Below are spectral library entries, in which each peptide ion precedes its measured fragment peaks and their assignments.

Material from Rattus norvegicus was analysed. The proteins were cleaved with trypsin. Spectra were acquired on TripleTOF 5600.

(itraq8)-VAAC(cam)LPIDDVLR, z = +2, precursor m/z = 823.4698
'110.072','14' / '141.091','19' / '143.108','20' / '145.105','26' /
'147.109','24' / '158.094','18' [y1-NH3] / '159.089','16' / '175.118','61' [y1] /
'183.148','26' / '201.180','63' / '201.194','16' / '203.184','19' /
'211.146','23' / '215.111','16' / '219.191','26' / '221.196','16' /
'246.126','13' / '255.126','13' / '271.179','19' [y2-NH3] / '288.205','23' [y2] /
'303.108','15' / '304.119','13' / '304.227','39' / '305.197','16' /
'305.213','35' [whole tag] / '323.208','14' / '326.171','28' [int(PID)] / '362.225','14' /
'376.270','16' / '376.291','20' [a1] / '387.267','99' [y3] / '387.284','31' /
'397.192','13' / '404.275','100' [b1] / '420.228','17' / '441.180','20' /
'441.197','57' [int(PIDD)] / '475.307','32' / '475.336','16' / '502.288','51' /
'502.309','55' / '534.274','25' / '540.265','18' [int(PIDDV)] / '546.361','27' [b3] /
'605.255','13' / '615.387','15' / '647.366','13' / '678.393','14' [a4] /
'706.348','17' / '706.396','20' [b4] / '819.463','14' [b5] / '827.450','42' [y7] /
'827.485','18' / '940.546','17' [y8] / '1100.545','14' / '1171.581','19' /
'1171.620','24' [y10] / '1242.575','14' / '1242.652','58' [y11] / '1242.734','14' /
'1259.643','19' [b9] / '1341.690','42' / '1341.728','39' / '1645.934','39'
Probability correct: 99%

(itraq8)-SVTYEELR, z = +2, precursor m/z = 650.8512
'136.076','28' [immonium Y] / '141.101','27' / '143.104','50' / '156.115','33' /
'158.098','42' / '175.117','72' [y1] / '201.185','68' / '203.181','29' /
'215.138','31' / '219.199','55' / '237.128','78' / '241.091','29' /
'253.074','28' / '265.119','68' / '271.177','37' [y2-NH3] / '288.205','100' [y2] /
'305.217','28' / '320.130','19' / '323.179','19' / '326.156','23' /
'336.158','18' / '374.228','39' / '392.233','50' / '392.257','32' /
'394.169','33' / '417.249','50' [y3] / '422.157','23' [int(YEE)] / '451.313','32' /
'491.310','19' [b2] / '505.193','20' / '508.329','19' / '523.210','28' /
'546.279','21' [y4] / '547.325','14' / '562.269','14' / '574.343','23' [b3-H2O] /
'578.303','29' / '590.291','14' / '592.370','30' [b3] / '678.330','15' /
'709.347','23' [y5] / '727.415','32' / '737.413','14' [b4-H2O] / '755.407','15' /
'789.395','15' / '806.414','14' / '810.404','38' [y6] / '884.449','38' [b5] /
'909.480','32' [y7] / '995.477','15' / '995.527','14' / '996.448','28' /
'996.480','68' / '996.504','77' / '996.527','41' / '996.570','19' /
'1013.505','42' [b6] / '1052.481','15' / '1137.635','20' / '1154.608','37' /
'1156.606','23' / '1158.599','41' / '1225.634','20' / '1281.684','23'
Probability correct: 99%

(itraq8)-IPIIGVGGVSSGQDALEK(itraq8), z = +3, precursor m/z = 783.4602
'110.070','9' / '136.077','14' / '141.096','15' / '143.105','19' /
'145.108','12' / '147.109','11' / '157.098','9' / '163.104','14' /
'183.153','11' / '187.130','10' / '201.184','60' / '203.179','11' /
'205.189','11' / '211.143','8' / '215.120','9' / '219.193','45' /
'221.195','12' / '253.078','17' / '255.088','11' / '284.099','11' /
'301.127','7' / '304.231','19' / '305.211','22' [whole tag] / '323.213','6' /
'330.188','6' / '340.150','6' / '344.156','8' / '360.174','6' /
'388.267','7' / '390.304','20' [a1] / '396.200','6' / '418.292','100' [b1] /
'418.324','7' / '419.279','8' / '419.315','11' / '433.248','6' /
'436.242','8' / '451.305','25' / '451.331','12' / '452.270','7' /
'457.242','6' / '508.338','15' / '515.343','6' [b2] / '538.330','6' /
'562.334','6' / '564.392','9' / '580.350','24' [y2] / '620.341','8' /
'628.429','29' [b3] / '633.337','6' / '693.441','23' [y3] / '709.404','6' /
'741.518','20' [b4] / '756.398','9' / '765.493','7' / '797.414','10' /
'798.505','9' / '798.536','13' [b5] / '798.562','8' / '879.503','7' [y5] /
'897.566','7' / '1110.699','9' [b9] / '1148.591','7' / '1261.712','9'
Probability correct: 99%

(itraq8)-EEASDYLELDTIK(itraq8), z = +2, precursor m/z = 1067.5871
'136.075','16' [immonium Y] / '141.097','29' / '145.099','23' / '147.108','13' /
'188.114','13' / '201.116','18' / '201.186','100' / '203.178','24' /
'219.197','31' / '221.198','18' / '256.094','13' / '284.168','18' /
'304.225','11' / '305.207','30' [whole tag] / '312.147','13' / '330.159','14' /
'362.226','13' / '366.125','10' [int(SDY)] / '376.268','20' / '390.288','12' /
'404.277','23' / '406.252','10' [a1] / '416.160','10' / '418.288','15' /
'434.249','87' [b1] / '451.318','46' [y1] / '517.364','21' / '521.199','11' /
'532.331','31' / '535.297','21' [a2] / '563.291','58' [b2] / '564.265','13' /
'606.327','10' [a3] / '618.218','10' / '631.400','16' / '634.280','10' /
'634.316','23' [b3] / '665.433','20' [y3] / '703.369','8' [b4-H2O] / '721.356','22' [b4] /
'766.478','6' / '780.482','18' [y4] / '818.380','15' [b5-H2O] / '827.559','6' /
'836.349','23' / '836.385','35' [b5] / '836.425','20' / '863.444','10' /
'893.543','8' [y5] / '981.414','8' / '999.426','26' / '1112.484','5' /
'1112.546','15' [b7] / '1177.568','5' / '1241.579','18' [b8] / '1340.643','5' /
'1469.663','18' [b10] / '1469.751','6'
Probability correct: 99%